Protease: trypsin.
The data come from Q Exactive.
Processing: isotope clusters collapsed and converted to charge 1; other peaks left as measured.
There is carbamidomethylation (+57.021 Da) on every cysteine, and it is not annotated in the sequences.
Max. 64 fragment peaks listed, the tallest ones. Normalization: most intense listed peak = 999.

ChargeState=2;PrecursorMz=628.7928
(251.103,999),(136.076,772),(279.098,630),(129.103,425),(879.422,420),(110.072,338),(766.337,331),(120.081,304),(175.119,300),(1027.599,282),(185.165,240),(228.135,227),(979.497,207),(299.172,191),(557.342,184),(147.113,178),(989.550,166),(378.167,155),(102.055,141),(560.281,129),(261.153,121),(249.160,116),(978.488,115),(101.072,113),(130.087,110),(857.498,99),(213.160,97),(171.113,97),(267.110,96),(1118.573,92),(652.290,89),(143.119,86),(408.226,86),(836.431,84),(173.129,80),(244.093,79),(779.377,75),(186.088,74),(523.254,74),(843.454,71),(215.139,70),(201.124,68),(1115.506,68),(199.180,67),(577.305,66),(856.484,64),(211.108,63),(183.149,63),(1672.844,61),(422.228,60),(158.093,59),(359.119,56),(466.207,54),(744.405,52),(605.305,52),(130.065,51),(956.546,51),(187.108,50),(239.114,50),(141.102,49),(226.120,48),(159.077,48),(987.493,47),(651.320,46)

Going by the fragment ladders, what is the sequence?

Precursor: m/z 628.7928; charge: 2+; neutral mass: 1255.571 Da.

y ions: C-terminus first, starting mass water plus a proton (19.018):
y1 147.113: +128.095 = K
y2 261.153: +114.040 = N
y3 408.226: +147.073 = F
y4 523.254: +115.028 = D
y5 652.290: +129.036 = E
y6 766.337: +114.047 = N
y7 879.422: +113.085 = L/I
y8 978.488: +99.066 = V
From: last y ion; to: whole peptide (MH+); difference: 278.09 = maybe D + Y, or F + M, or M + M(+15.99); order not shown

b fragments, read from the N-terminus, starting with one proton (1.007):
b2 279.098: +278.091 = maybe D + Y, or F + M, or M + M(+15.99); order not shown
b3 378.167: +99.069 = V

So far the sequence reads (278.091 Da)VLNEDFNK, with masses in place of the unread parts. Mass does not tell L from I, so L stands for either.

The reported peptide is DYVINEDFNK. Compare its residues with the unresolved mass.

DY weighs 278.090, for the gap of 278.091.
Its calculated mass is 1255.572 Da, and the precursor gives 1255.571.

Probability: 0.99
Fragment ions:
a2: 251.103
imm. Y: 136.076
b2: 279.098
y1-H2O: 129.103
y7: 879.422
y6: 766.337
imm. F: 120.081
int VI-CO: 185.165
int IN: 228.135
y1: 147.113
b3: 378.167
imm. E: 102.055
y2: 261.153
y8: 978.488
y1-NH3: 130.087
int VI: 213.160
y5: 652.290
y3: 408.226
int NE: 244.093
y4: 523.254
int NED: 359.119